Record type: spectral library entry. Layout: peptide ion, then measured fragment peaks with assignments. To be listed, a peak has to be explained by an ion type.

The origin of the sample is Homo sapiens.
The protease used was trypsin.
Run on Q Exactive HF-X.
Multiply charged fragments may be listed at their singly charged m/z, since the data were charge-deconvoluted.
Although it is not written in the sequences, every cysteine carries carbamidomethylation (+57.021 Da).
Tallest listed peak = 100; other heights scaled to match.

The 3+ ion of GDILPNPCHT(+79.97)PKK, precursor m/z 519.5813
211.144, 5.16 "internal-LP"
212.104, 72.75 "internal-PN"
226.155, 12.38 "internal-PK"
258.145, 8.47 "a3"
286.141, 43.14 "b3"
325.189, 3.15 "internal-LPN"
372.260, 22.17 "y3"
422.238, 7.56 "internal-LPNP"
455.299, 10.08 "y4-H3PO4"
530.772, 54.30 "y9-H3PO4++"
570.759, 5.69 "y9-H2O++"
571.247, 4.14 "y9-NH3++"
592.357, 4.05 "y5-H3PO4"
606.248, 5.05 "internal-PNPCH"
849.441, 83.01 "y7-H3PO4"
929.413, 4.44 "y7-H2O"
947.419, 100.00 "y7"
963.483, 9.86 "y8-H3PO4"
1060.540, 5.34 "y9-H3PO4"
1158.515, 75.20 "y9"
1173.620, 19.24 "y10-H3PO4"
1271.601, 20.08 "y10"
Probability: 0.99